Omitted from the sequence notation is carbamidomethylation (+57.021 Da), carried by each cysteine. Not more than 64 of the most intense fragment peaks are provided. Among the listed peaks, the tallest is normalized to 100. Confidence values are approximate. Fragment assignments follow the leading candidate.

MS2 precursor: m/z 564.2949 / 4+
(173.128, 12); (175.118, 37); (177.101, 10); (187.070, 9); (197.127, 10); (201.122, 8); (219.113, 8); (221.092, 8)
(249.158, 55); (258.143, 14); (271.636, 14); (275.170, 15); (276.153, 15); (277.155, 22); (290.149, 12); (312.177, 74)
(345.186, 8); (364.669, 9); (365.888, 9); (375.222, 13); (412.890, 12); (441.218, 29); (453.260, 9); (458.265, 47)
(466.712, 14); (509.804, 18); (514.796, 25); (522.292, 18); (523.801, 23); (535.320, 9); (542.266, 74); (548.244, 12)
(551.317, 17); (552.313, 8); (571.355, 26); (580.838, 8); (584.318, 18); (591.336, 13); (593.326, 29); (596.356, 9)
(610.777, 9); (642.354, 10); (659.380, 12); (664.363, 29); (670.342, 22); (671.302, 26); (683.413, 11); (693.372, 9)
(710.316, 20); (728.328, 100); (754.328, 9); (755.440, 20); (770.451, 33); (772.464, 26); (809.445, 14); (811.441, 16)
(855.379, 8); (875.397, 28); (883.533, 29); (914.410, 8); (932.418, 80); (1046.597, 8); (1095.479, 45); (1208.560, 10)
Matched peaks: 173.128 a2, 175.118 y1, 187.070 int(GE), 201.122 b2, 221.092 int(YG), 249.158 int(YL-CO), 271.636 y4++, 277.155 int(YL), 312.177 y2, 345.186 int(STR), 364.669 y6++, 441.218 y3, 458.265 b4, 466.712 y8++, 514.796 b9-H2O++, 523.801 b9++, 542.266 y4, 548.244 y9++, 571.355 b5, 671.302 y5, 710.316 y6-H2O, 728.328 y6, 755.440 b7, 875.397 y7, 883.533 b8, 914.410 y8-H2O, 932.418 y8, 1046.597 b9, 1095.479 y9, 1208.560 y10
Rank 1: ISTRLPSKYLYGFGETEHR (99%)
Mods: none
Molecular formula: C102H156N28O30
Calculated mass: 2253.1542 Da
Error: -1.6 ppm
Share of listed intensity explained: 65%
Protein's organism: Homo sapiens
Observed mass: 2253.150 Da
Stretches of unproven order: I1-S2, T3-R4, P6-S7

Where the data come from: Sampled organism(s): Homo sapiens. The sample: material: urine; method: MStern blot, Q Exactive, 75 min gradient, DDA. Protease: trypsin. Fragmentation technique: HCD.